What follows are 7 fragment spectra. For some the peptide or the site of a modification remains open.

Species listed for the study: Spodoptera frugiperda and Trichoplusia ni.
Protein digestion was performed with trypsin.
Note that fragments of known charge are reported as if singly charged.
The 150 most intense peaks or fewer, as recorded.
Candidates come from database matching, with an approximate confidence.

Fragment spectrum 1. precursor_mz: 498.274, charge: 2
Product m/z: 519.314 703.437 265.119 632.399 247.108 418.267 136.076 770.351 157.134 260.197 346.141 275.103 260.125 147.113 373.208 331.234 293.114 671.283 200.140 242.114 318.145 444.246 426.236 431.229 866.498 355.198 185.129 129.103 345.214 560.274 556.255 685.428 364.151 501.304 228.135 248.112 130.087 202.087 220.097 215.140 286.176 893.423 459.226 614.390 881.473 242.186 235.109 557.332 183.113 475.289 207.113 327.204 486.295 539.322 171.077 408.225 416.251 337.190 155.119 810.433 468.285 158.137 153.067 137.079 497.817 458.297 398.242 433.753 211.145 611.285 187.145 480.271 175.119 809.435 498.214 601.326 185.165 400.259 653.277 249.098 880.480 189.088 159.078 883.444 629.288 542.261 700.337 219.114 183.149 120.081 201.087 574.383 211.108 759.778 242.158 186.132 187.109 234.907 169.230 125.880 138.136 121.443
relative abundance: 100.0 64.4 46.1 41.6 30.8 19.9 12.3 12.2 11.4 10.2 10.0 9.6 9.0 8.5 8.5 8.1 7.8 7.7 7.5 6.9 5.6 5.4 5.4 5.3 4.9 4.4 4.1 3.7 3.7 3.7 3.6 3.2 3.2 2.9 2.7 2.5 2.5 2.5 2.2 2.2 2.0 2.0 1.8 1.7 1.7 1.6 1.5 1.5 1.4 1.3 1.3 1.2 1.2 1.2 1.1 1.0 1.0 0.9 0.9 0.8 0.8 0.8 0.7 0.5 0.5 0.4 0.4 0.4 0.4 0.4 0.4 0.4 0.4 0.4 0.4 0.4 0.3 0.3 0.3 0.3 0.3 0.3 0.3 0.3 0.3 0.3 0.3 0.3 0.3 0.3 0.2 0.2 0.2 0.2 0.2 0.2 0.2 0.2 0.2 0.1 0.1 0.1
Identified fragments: 519.31 y5, 703.44 y7, 265.12 a2, 632.40 y6, 418.27 y4, 136.08 imm(Y), 157.13 int. AI-CO, 260.20 y2, 346.14 b3-H2O, 275.10 b2-H2O, 260.13 int. TSA, 147.11 y1, 373.21 int. AITS, 331.23 y3, 293.11 b2, 242.11 int. TSA-H2O, 866.50 y8, 185.13 int. AI, 129.10 y1-H2O, 560.27 b5-H2O, 685.43 y7-H2O, 364.15 b3, 501.30 y5-H2O, 130.09 y1-NH3, 215.14 int. IT, 286.18 int. AIT, 459.23 b4-H2O, 614.39 y6-H2O, 242.19 y2-H2O, 235.11 int. YA, 207.11 int. YA-CO, 171.08 int. TS-H2O, 158.14 int. AI-CO 13C, 137.08 imm(Y) 13C, 433.75 y8 2+, 187.15 int. IT-CO, 400.26 y4-H2O, 189.09 int. TS, 159.08 int. SA, 186.13 int. AI 13C
Leading candidate: EYAITSALK, very high

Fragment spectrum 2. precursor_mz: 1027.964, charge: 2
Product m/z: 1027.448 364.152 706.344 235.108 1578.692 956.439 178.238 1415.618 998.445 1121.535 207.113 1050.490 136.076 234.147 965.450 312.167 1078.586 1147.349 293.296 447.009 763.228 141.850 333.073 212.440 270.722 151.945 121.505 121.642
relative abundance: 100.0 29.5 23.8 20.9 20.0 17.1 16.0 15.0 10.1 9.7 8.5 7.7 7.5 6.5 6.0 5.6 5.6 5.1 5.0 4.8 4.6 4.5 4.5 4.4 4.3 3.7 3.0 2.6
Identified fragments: 364.15 b3, 706.34 y6, 235.11 b2, 1578.69 b14, 956.44 y8, 1415.62 y13, 207.11 a2, 136.08 imm(Y), 234.15 y2
Leading candidate: YAEIYGSDSLSYTQQDSK, high
From protein: Methylcytosine dioxygenase TET (LOC113502725, A0A7E5WIL9)

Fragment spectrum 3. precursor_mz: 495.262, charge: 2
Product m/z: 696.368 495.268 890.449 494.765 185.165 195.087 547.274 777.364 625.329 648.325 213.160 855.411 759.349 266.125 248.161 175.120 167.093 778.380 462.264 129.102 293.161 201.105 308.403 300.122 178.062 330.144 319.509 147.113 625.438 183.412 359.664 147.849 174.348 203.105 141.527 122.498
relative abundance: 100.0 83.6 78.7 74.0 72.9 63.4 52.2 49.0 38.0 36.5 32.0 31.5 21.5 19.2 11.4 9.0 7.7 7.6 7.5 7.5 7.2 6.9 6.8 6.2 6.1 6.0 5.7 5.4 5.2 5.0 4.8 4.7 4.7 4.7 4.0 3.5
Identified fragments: 890.45 y8, 185.17 a2, 547.27 y5, 777.36 y7, 648.33 y6, 213.16 b2, 759.35 y7-H2O, 248.16 y2, 129.10 y1-H2O, 300.12 int. PSD, 147.11 y1
Leading candidate: VLETPSDTK, very high
From protein: Uncharacterized protein LOC113502786 isoform X1 (LOC113502786, A0A7E5WHV9)

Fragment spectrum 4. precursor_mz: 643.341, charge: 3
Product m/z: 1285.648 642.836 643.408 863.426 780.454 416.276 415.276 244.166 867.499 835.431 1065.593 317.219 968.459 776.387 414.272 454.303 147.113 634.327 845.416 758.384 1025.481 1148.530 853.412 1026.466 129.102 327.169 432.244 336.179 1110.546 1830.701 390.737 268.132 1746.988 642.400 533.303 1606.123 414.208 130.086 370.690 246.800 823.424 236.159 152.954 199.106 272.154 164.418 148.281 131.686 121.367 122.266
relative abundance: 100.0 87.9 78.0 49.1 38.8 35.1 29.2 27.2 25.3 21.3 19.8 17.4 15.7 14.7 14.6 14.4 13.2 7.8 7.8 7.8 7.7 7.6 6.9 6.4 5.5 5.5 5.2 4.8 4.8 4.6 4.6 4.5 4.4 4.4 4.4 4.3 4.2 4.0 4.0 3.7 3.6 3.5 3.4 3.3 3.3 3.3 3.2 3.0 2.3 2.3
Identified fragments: 863.43 b8, 780.45 y7, 244.17 y2, 867.50 y8, 835.43 a8, 1065.59 y10, 776.39 b7, 454.30 y4, 147.11 y1, 845.42 b8-H2O, 758.38 b7-H2O, 129.10 y1-H2O, 327.17 int. PTQ, 336.18 b6-H2O 2+, 390.74 y7 2+, 533.30 y10 2+, 130.09 y1-NH3, 199.11 int. PT
Leading candidate: RQTTTTSSPTSPTQPIPK, high
From protein: Lethal(2) giant larvae protein isoform X1 (LOC113492109, A0A7E5VAA9)

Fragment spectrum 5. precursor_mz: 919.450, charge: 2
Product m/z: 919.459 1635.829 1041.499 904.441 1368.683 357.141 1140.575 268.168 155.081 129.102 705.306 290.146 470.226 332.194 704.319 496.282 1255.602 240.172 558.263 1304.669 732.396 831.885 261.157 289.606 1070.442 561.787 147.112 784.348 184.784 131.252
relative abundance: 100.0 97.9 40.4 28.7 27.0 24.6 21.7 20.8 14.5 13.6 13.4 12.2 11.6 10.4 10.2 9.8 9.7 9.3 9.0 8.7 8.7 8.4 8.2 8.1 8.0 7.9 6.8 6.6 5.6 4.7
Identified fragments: 919.46 precursor 2+, 1635.83 y15, 1041.50 y9, 904.44 y8, 1368.68 y12, 357.14 b4, 1140.58 y10, 268.17 int. PGI, 155.08 int. PG, 129.10 y1-H2O, 470.23 b5, 332.19 y3, 704.32 y6, 496.28 int. PGILD, 1255.60 y11, 261.16 y2, 561.79 y10-H2O 2+, 147.11 y1
Leading candidate: SDPGILDVHSIEQDANK, very high
From protein: Uncharacterized protein LOC113508942 isoform X1 (LOC113508942, A0A7E5X5Q3)

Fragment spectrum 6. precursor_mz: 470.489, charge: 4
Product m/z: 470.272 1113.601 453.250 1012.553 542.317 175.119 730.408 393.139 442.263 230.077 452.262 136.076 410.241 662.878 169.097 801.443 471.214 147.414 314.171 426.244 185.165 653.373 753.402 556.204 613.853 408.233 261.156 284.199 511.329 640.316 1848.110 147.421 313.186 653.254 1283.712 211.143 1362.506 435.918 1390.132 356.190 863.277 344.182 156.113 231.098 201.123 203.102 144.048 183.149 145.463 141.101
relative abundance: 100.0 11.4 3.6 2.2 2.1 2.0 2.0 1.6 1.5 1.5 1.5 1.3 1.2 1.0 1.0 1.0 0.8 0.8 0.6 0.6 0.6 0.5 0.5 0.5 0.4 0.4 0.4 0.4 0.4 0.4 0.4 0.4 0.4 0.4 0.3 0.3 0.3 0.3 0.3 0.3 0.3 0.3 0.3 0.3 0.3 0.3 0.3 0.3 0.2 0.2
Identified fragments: 1113.60 y9, 1012.55 y8, 542.32 y4, 175.12 y1, 393.14 b3, 442.26 y7 2+, 230.08 b2, 136.08 imm(Y), 653.37 y11-H2O 2+, 753.40 y6-NH3, 556.20 b4, 613.85 y10 2+, 640.32 y5-NH3, 653.25 b5, 211.14 int. PI, 344.18 int. ITE, 231.10 int. TE, 203.10 int. TE-CO, 183.15 int. PI-CO
Leading candidate: DNYYPITEILDRNPR, very high

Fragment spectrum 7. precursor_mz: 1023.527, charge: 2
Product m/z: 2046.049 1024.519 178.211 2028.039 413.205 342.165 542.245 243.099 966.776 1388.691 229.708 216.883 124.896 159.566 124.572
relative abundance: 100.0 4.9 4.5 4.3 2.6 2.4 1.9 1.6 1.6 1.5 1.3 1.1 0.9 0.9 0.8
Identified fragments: 2046.05 precursor, 413.21 b4, 342.17 b3, 542.25 b5, 243.10 b2, 1388.69 y14-NH3
Leading candidate: (ac)-AEVAEVSTSSASELLAAGRR, low